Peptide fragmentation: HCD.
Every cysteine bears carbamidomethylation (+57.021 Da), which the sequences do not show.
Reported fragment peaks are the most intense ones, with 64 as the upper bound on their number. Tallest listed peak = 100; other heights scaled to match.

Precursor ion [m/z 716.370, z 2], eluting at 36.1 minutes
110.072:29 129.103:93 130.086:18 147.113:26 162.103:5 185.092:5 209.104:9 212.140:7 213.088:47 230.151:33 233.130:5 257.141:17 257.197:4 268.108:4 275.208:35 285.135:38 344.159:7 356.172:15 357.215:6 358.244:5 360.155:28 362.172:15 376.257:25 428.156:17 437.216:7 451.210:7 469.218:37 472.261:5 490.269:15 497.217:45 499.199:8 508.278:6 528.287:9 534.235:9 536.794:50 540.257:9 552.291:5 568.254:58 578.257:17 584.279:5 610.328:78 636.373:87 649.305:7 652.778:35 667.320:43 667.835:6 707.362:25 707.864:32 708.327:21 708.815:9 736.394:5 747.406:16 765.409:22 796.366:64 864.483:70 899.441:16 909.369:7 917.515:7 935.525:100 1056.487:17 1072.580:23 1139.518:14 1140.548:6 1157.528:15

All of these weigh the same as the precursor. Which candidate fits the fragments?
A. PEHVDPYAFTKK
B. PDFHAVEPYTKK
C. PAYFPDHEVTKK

B - PDFHAVEPYTKK. Matches among the b and y ions: 7 for A, 19 for B and 6 for C.

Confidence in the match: very strong
Fragment annotation:
ion	m/z
y8	935.525
y1-H2O	129.103
y5	636.373
y10^2	610.328
y7	864.483
b7	796.366
b5	568.254
y9^2	536.794
b2	213.088
b4	497.217
b6	667.320
int(FH)	285.135
a4	469.218
y2	275.208
int(TK)	230.151
parent-NH3^2	707.864
imm. H	110.072
b3	360.155
y1	147.113
parent-H2O^2	707.362
y3	376.257
y9	1072.580
y6	765.409
y1-NH3	130.086
b9	1056.487
int(FH-CO)	257.141
y6-H2O	747.406
b10	1157.528
int(PYTK)	490.269
int(FHA)	356.172
int(PYT)	362.172
b10-H2O	1139.518
y9-NH3^2	528.287
int(HA)	209.104
a5	540.257
int(HAVE)	437.216
int(TK-H2O)	212.140
int(PYT-H2O)	344.159
b6-H2O	649.305
y8-H2O	917.515
y11^2	667.835
a2	185.092
y3-H2O	358.244
y2-H2O	257.197